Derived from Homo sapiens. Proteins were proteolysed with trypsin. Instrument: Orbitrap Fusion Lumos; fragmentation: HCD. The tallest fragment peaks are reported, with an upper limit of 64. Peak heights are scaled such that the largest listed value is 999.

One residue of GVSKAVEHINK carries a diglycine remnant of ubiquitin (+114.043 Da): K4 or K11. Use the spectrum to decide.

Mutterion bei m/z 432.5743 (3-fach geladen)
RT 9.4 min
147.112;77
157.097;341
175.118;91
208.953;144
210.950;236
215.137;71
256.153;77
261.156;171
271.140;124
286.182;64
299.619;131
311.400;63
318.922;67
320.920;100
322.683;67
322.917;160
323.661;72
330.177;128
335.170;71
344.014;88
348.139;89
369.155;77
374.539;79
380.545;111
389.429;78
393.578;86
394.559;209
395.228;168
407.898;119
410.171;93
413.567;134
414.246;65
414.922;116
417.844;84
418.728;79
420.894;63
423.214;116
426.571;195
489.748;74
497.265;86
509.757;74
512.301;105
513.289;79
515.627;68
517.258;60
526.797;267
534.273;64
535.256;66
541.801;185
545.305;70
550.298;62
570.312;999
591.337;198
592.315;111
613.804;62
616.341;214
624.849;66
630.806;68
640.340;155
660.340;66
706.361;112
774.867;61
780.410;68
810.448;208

Site assignment: K4 (GVSK[+114.0429]AVEHINK). The signal assigned to y4²⁺ at 256.153, y5 at 640.340 and y7 at 810.448 is compatible with K4 and not with K11.

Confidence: 99%
Peaks accounted for: y1 = 147.112, b2 = 157.097, y4²⁺ = 256.153, y2 = 261.156, y9³⁺ = 380.545, y10³⁺ = 413.567, prec-H2O³⁺ = 426.571, y8²⁺ = 526.797, y9²⁺ = 570.312, y5 = 640.340, y7 = 810.448